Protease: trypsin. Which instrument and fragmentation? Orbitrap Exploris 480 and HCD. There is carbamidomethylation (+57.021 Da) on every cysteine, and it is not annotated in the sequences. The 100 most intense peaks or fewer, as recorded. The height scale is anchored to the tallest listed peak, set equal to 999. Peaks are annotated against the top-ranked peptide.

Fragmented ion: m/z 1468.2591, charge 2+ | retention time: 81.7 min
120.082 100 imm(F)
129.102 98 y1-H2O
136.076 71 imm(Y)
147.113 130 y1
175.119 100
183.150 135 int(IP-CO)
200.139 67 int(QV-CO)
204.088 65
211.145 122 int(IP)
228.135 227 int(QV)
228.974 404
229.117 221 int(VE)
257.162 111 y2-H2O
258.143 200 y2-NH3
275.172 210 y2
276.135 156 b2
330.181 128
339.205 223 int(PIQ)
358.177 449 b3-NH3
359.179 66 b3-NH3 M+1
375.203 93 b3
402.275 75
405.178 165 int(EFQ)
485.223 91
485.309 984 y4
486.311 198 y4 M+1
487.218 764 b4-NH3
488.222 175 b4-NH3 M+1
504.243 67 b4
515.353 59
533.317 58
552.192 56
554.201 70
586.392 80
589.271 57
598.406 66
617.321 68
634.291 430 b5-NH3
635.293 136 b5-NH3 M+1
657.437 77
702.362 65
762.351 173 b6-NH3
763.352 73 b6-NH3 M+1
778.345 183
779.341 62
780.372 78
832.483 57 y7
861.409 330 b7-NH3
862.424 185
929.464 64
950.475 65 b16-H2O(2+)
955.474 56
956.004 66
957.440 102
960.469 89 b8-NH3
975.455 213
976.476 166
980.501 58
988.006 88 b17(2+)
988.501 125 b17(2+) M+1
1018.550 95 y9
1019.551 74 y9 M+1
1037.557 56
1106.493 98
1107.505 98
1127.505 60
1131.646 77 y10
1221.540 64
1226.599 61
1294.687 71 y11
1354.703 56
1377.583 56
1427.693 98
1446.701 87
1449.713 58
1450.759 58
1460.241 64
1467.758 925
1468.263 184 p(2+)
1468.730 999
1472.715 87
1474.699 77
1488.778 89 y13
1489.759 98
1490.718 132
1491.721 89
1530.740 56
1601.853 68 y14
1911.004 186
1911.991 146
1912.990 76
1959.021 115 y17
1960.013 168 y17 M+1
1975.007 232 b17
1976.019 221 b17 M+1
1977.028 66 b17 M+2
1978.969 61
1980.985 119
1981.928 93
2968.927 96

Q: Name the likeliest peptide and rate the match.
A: QFVEFQVVPEMIGHYLGEFSIPIQK
Estimated confidence: 0.99
Could also be: nothing close

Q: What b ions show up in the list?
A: b2, b3, b4 and b17.